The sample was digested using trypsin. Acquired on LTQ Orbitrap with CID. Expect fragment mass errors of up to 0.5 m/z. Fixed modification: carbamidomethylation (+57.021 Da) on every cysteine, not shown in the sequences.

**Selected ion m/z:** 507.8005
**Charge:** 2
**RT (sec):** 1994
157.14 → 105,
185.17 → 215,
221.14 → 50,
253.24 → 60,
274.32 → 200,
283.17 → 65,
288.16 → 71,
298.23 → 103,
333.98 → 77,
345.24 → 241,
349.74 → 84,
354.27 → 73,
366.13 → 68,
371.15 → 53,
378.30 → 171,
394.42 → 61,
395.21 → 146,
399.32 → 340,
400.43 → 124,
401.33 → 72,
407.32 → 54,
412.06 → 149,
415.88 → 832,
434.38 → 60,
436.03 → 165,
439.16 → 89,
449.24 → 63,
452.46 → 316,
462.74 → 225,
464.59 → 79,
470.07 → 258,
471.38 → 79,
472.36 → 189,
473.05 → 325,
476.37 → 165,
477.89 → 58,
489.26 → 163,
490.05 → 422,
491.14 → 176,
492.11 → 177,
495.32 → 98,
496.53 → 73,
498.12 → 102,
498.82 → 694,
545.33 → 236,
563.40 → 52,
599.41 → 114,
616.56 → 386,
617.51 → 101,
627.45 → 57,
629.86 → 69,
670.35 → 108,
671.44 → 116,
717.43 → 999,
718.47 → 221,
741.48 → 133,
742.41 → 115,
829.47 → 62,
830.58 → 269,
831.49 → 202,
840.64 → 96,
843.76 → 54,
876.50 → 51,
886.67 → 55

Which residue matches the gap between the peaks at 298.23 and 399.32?
Observed 101.09, residue mass 101.05, matched to threonine (T).

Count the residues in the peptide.
10 residues long.

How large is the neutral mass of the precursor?
From (m/z − 1.00728) × 2 we get 1013.586 Da.

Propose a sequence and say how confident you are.
ALITAEAAVR (prob. 99%)

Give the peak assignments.
y7 717.43; y8^2+ 415.88; parent-H2O^2+ 498.82; y6 616.56; b4 399.32; y8 830.58; y3 345.24; y5 545.33; y7 isotope 718.47; b2 185.17; y2 274.32; y9^2+ 472.36; b8 741.48; b4 isotope 400.43; b6 599.41; b7 670.35; a2 or y1-H2O 157.14; b3 298.23; y6 isotope 617.51; b9 840.64

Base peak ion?
m/z 717.43: y7, the last 7 residues (TAEAAVR), charge 1+.

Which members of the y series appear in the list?
y2, y3, y5, y6, y7, y8 and y9.

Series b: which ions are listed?
b2, b3, b4, b6, b7, b8 and b9.

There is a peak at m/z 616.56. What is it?
The ion at m/z 616.56 is y6, corresponding to the last 6 residues (AEAAVR), charge 1+.